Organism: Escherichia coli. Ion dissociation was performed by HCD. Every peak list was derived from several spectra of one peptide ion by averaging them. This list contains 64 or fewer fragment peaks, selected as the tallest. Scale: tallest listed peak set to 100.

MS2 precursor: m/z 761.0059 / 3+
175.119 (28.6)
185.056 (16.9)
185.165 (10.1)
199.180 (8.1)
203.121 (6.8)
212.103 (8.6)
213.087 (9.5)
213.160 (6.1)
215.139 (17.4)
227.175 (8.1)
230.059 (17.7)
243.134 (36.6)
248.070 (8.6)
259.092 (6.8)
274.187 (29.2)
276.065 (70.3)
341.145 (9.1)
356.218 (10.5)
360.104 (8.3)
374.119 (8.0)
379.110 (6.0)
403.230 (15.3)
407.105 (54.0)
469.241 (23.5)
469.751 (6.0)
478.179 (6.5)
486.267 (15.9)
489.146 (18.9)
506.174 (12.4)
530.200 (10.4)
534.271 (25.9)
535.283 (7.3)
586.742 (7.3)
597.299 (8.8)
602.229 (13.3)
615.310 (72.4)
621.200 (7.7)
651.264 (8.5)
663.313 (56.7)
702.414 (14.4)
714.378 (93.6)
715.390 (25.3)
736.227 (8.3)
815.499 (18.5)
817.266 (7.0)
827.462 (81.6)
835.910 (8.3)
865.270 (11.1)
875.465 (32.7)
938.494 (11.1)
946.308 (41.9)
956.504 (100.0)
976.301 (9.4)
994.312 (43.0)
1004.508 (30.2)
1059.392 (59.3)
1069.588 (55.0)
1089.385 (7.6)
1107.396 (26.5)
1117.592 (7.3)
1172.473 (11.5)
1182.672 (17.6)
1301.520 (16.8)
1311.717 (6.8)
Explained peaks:
m/z 175.119: y1
m/z 248.070: a2
m/z 274.187: y2
m/z 276.065: b2
m/z 356.218: int ELL
m/z 360.104: int DDE
m/z 374.119: int DEE
m/z 379.110: a3
m/z 403.230: y3
m/z 407.105: b3
m/z 478.179: a4
m/z 489.146: int DDEE
m/z 506.174: b4
m/z 534.271: y4
m/z 535.283: y4+i
m/z 621.200: b5
m/z 663.313: y5
m/z 736.227: b6
m/z 865.270: b7
m/z 875.465: y7
m/z 976.301: b8-18
m/z 994.312: b8
m/z 1089.385: b9-18
m/z 1107.396: b9
Top hit: C(cam)DMVDDEELLE(cam)LVEMEVR [65%]; else C(cam)DMVDDEE(cam)LLELVEMEVR [25%]
The doubt is over which residue is modified.